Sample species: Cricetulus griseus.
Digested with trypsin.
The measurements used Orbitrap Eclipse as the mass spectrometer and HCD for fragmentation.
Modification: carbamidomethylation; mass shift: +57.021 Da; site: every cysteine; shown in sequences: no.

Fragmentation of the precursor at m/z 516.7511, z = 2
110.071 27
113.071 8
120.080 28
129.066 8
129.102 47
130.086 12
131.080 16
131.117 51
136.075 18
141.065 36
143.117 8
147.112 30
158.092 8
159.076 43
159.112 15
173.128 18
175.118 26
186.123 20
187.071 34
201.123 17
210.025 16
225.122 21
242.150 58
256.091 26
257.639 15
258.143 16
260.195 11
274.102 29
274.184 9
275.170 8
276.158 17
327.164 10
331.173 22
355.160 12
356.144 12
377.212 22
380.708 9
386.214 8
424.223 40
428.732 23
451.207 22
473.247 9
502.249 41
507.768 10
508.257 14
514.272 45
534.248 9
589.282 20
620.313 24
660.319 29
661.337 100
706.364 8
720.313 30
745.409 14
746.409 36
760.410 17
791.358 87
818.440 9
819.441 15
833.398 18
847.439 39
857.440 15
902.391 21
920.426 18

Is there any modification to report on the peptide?
No modifications to list.

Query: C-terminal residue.
The residue is lysine (K).

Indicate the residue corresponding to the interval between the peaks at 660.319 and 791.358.
The gap amounts to 131.039; the matching residue is methionine (M) at residue mass 131.040.

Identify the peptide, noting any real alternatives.
LQMASPEEK
Estimated confidence: confident

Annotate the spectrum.
129.102 (y1-H2O+); 130.086 (y1-NH3+); 147.112 (y1+); 225.122 (b2-NH3+); 242.150 (b2+); 258.143 (y2-H2O+); 276.158 (y2+); 356.144 (internal PEE); 451.207 (y8-H2O++); 502.249 (y4+); 589.282 (y5+); 660.319 (y6+); 791.358 (y7+); 902.391 (y8-NH3+)

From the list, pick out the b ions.
b2.